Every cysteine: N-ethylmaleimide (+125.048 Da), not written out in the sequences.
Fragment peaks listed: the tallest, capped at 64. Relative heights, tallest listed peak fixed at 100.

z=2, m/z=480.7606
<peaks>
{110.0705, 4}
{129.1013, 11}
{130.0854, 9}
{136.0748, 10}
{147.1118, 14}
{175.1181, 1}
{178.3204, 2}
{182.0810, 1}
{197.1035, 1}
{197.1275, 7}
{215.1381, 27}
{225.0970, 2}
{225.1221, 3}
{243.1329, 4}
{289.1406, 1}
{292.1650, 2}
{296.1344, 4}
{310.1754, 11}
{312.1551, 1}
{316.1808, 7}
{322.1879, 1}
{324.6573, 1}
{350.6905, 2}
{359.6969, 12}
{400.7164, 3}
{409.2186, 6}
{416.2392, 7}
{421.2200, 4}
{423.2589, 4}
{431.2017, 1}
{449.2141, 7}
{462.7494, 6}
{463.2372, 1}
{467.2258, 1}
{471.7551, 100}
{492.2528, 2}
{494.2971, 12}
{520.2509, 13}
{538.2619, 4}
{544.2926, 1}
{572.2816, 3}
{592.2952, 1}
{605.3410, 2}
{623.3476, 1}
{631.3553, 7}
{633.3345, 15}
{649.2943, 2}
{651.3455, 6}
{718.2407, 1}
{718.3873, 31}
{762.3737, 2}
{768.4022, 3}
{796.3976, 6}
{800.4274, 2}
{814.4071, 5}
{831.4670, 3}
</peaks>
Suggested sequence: ELSHALYK [high]
Mods: none
Molecular formula: C44H69N11O13
Error: -1.0 ppm
Bond coverage: 7 of 7
Precursor neutral mass: 959.507 Da
Residues whose order the peaks leave open: none
Fragment ions:
<peaks>
{110.0705, 4} [H immonium]
{129.1013, 11} [y1-H2O+]
{130.0854, 9} [y1-NH3+]
{136.0748, 10} [Y immonium]
{147.1118, 14} [y1+]
{175.1181, 1} [unassigned]
{178.3204, 2} [unassigned]
{182.0810, 1} [unassigned]
{197.1035, 1} [int. SH-CO]
{197.1275, 7} [unassigned]
{215.1381, 27} [a2+]
{225.0970, 2} [int. SH]
{225.1221, 3} [b2-H2O+]
{243.1329, 4} [b2+]
{289.1406, 1} [unassigned]
{292.1650, 2} [y2-H2O+]
{296.1344, 4} [int. SHA]
{310.1754, 11} [y2+]
{312.1551, 1} [b3-H2O+]
{316.1808, 7} [y5++]
{322.1879, 1} [int. HAL]
{324.6573, 1} [unassigned]
{350.6905, 2} [y6-H2O++]
{359.6969, 12} [y6++]
{400.7164, 3} [unassigned]
{409.2186, 6} [int. LSHA]
{416.2392, 7} [y7++]
{421.2200, 4} [unassigned]
{423.2589, 4} [y3+]
{431.2017, 1} [unassigned]
{449.2141, 7} [b4-H2O+]
{462.7494, 6} [unassigned]
{463.2372, 1} [unassigned]
{467.2258, 1} [b4+]
{471.7551, 100} [precursor-H2O++]
{492.2528, 2} [unassigned]
{494.2971, 12} [y4+]
{520.2509, 13} [b5-H2O+]
{538.2619, 4} [b5+]
{544.2926, 1} [unassigned]
{572.2816, 3} [unassigned]
{592.2952, 1} [unassigned]
{605.3410, 2} [unassigned]
{623.3476, 1} [a6+]
{631.3553, 7} [y5+]
{633.3345, 15} [b6-H2O+]
{649.2943, 2} [unassigned]
{651.3455, 6} [b6+]
{718.2407, 1} [unassigned]
{718.3873, 31} [y6+]
{762.3737, 2} [unassigned]
{768.4022, 3} [unassigned]
{796.3976, 6} [b7-H2O+]
{800.4274, 2} [unassigned]
{814.4071, 5} [b7+]
{831.4670, 3} [y7+]
</peaks>

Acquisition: Species listed for the study: Yarrowia lipolytica and Rhodotorula toruloides. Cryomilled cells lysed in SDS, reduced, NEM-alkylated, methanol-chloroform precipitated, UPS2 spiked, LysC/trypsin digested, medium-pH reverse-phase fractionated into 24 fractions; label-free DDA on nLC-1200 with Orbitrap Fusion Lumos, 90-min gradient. Protein digestion was performed with trypsin. MS/MS fragmentation: HCD.